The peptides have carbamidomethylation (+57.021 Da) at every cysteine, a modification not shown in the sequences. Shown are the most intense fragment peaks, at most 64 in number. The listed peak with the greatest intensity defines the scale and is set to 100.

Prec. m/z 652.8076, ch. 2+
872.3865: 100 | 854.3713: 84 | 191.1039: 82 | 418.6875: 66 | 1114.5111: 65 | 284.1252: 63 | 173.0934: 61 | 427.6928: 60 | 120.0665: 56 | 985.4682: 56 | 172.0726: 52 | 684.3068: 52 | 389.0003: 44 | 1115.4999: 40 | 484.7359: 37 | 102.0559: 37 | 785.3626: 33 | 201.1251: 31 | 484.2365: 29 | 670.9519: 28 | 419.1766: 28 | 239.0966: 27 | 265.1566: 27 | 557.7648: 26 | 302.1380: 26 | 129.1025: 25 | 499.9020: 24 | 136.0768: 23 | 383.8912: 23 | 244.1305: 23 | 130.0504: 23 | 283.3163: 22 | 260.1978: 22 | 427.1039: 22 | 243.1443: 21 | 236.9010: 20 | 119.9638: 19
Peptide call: RGGSGPGDTSIEAT (90%)
Modified residues: none; Chemical formula: C51H85N17O23; Monoisotopic mass: 1303.6004 Da; Mass error: +0.2 ppm; Share of listed intensity explained: 54%; Backbone bonds with an ion: 6 of 13; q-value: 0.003; Measured neutral mass: 1303.601 Da
What each peak is: 102.0559 -> y1-H2O | 120.0665 -> y1 | 173.0934 -> y2-H2O | 191.1039 -> y2 | 201.1251 -> int(SI) | 302.1380 -> y3-H2O | 427.6928 -> b10-H2O^2+ | 484.2365 -> b11-H2O^2+ | 557.7648 -> b12^2+ | 684.3068 -> b8 | 785.3626 -> b9 | 854.3713 -> b10-H2O | 872.3865 -> b10 | 985.4682 -> b11 | 1114.5111 -> b12

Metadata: Taxon: Marchantia polymorpha. The proteins were cleaved with trypsin. Acquisition details: instrument Q Exactive, fragmentation HCD.